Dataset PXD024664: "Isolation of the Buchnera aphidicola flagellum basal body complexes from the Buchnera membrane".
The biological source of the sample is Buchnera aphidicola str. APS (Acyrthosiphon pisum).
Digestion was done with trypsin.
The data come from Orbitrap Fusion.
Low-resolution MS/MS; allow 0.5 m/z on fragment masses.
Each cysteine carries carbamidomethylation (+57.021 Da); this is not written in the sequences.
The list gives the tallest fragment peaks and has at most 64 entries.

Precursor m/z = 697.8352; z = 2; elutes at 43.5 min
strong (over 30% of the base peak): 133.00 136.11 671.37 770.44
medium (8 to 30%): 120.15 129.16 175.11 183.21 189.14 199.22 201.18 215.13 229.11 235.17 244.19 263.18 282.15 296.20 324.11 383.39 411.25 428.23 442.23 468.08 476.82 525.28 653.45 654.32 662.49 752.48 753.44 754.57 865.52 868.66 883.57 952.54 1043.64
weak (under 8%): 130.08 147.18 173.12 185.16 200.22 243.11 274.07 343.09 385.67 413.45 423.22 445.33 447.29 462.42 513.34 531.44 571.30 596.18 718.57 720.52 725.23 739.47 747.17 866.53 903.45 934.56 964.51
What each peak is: 136.11 = imm(Y), 770.44 = b8, 671.37 = b7, 883.57 = b9, 654.32 = b7-NH3, 1043.64 = b10, 752.48 = b8-H2O, 865.52 = b9-H2O, 189.14 = y2, 411.25 = b4-NH3, 525.28 = b6-NH3, 428.23 = b4
Top candidate: QEGLGGEVICYVA
Est. probability: 0.99
Modified residues: only the fixed ones
Calculated mass: 1393.6548 Da
Precursor mass error: +0.8 ppm
From protein: Small ribosomal subunit protein uS8 (rpsH, P57577)
Protein positions: 118-130
Measured neutral mass: 1393.656 Da
Order not fixed by the main ion series: Q1-L4, G5-E7, V12-A13